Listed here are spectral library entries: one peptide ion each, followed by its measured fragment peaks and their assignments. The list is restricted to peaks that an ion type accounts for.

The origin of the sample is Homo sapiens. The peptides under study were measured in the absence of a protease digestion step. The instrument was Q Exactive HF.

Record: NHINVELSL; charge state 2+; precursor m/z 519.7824
72.0820 168 Imm-V
86.0970 999 Imm-L/I
102.0560 87 Imm-E
132.1020 329 y1
201.1230 159 y2-H2O
219.1340 379 y2
235.0830 71 b2-NH3
252.1100 176 b2
365.1940 123 b3
479.2360 131 b4
578.3050 149 b5
707.3470 357 b6
ID confidence: 0.99

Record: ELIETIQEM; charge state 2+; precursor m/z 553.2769
84.0450 166 Imm-E-H2O
86.0970 999 Imm-L/I
101.0710 124 Imm-Q
102.0560 141 a1
104.0530 209 Imm-M
150.0590 609 y1
215.1390 142 a2
242.1500 97 IQ internal
243.1340 281 b2
258.1090 144 QE internal
261.0910 572 y2-H2O
279.1010 81 y2
326.1710 129 IET-H2O internal
338.2080 94 b3-H2O
344.1820 82 IET internal
356.2180 130 b3
389.1490 170 y3-H2O
568.3000 308 b5-H2O
586.3100 166 b5
681.3820 160 b6-H2O
ID confidence: 0.99